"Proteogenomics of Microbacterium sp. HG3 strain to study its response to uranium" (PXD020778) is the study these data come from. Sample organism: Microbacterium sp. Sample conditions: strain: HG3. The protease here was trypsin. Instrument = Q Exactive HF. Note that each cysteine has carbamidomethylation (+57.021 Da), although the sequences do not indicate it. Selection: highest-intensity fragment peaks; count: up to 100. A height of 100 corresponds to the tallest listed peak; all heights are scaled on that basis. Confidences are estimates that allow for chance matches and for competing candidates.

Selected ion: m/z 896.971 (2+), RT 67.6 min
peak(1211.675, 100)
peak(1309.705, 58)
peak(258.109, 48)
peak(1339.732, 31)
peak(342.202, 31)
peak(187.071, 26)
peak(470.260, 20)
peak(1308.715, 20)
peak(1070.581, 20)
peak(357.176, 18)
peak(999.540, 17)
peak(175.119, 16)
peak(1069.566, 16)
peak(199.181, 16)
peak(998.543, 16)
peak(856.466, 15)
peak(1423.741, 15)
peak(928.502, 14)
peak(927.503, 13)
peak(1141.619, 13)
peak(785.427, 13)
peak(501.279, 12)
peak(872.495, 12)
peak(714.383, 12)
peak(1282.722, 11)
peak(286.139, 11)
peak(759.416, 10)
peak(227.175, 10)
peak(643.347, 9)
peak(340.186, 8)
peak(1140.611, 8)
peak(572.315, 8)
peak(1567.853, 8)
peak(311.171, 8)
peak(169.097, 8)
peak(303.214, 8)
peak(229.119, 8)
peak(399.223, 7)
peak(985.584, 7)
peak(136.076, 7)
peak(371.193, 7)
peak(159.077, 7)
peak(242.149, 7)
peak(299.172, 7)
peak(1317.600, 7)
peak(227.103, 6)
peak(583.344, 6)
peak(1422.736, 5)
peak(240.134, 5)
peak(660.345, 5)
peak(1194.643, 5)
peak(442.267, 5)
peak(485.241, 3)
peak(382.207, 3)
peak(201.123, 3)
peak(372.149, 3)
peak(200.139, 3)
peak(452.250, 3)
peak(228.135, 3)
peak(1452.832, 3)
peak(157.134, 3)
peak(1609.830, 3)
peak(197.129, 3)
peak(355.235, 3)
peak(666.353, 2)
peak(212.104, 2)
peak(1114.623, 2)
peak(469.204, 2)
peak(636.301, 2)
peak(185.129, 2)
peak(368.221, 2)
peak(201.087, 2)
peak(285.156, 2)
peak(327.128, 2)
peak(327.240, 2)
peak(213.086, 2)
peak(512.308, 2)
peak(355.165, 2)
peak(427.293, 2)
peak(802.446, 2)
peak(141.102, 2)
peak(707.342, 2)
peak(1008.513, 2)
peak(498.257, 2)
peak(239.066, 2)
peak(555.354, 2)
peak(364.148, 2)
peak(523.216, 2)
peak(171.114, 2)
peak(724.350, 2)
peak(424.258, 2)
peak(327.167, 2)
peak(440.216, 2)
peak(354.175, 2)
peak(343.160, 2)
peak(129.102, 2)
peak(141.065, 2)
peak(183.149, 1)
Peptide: DAALNPAAAAAAAAAAPASAR (99%)
Modified residues: none | Explained intensity: 38% | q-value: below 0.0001 | Order not shown by the fragments: D1-A2, P6-A7, P17-A20
Peak labels: 175.12 [y1], 501.28 [y5], 572.32 [y6], 643.35 [y7], 714.38 [y8], 785.43 [y9], 856.47 [y10], 927.50 [y11], 998.54 [y12], 1069.57 [y13], 1140.61 [y14], 1308.72 [y16], 1422.74 [y17], 187.07 [b2], 258.11 [b3], 371.19 [b4], 485.24 [b5], 1008.51 [b12], 759.42 [y18-18(2+)], 636.30 [b7-17], 707.34 [b8-17], 159.08 [a2], 240.13 [internal PAA], 285.16 [internal AAAA], 299.17 [internal ALN], 311.17 [internal PAAA], 327.17 [internal APAS], 354.18 [internal NPAA], 382.21 [internal PAAAA], 928.50 [y11 isotope], 999.54 [y12 isotope]
Looks chimeric with: LIDLGAPEIIVNNEKR [z=2] - 227.18 [b2], 303.21 [y2], 342.20 [b3], 512.31 [b5], 583.34 [b6], 660.35 [y5], 872.50 [y7], 985.58 [y8], 1114.62 [y9], 1211.68 [y10], 1339.73 [y12], 1567.85 [y14]